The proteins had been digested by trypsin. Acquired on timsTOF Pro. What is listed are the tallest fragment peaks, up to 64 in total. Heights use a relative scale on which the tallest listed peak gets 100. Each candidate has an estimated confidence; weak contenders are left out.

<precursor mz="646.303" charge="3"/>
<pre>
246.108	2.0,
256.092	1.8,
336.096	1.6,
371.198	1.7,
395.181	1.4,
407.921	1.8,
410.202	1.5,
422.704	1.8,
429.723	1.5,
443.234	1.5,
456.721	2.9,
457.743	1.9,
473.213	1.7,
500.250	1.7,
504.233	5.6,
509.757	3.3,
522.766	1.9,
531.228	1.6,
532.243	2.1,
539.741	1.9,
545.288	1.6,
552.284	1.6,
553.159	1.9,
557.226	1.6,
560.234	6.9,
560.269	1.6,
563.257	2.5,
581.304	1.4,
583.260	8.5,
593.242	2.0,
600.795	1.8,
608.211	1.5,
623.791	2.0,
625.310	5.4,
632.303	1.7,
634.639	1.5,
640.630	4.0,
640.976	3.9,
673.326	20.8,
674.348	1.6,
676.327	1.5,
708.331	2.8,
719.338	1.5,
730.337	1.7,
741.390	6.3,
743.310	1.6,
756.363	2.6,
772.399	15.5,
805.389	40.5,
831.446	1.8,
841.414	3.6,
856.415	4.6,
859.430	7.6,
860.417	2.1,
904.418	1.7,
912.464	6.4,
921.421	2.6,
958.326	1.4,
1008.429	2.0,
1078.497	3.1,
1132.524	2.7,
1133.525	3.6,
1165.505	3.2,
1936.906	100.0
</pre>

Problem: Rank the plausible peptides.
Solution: NRDSSLVSASDPEEM(ox)KR
Estimated confidence: 99%

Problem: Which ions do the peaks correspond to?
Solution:
1936.906: precursor
805.389: y6
673.326: b6
772.399: b7
583.260: y10(2+)
859.430: b8
560.234: b5
912.464: b9-18
741.390: y6-64
504.233: y8(2+)
856.415: y7-64
640.630: precursor-17(3+)
1133.525: b11 iso1
841.414: b8-18
1165.505: y10
1078.497: y9
708.331: y5
1132.524: b11
246.108: internal-SAS
623.791: y11-18(2+)
539.741: y9(2+)
473.213: b4
500.250: b10-18(2+)
531.228: y9-17(2+)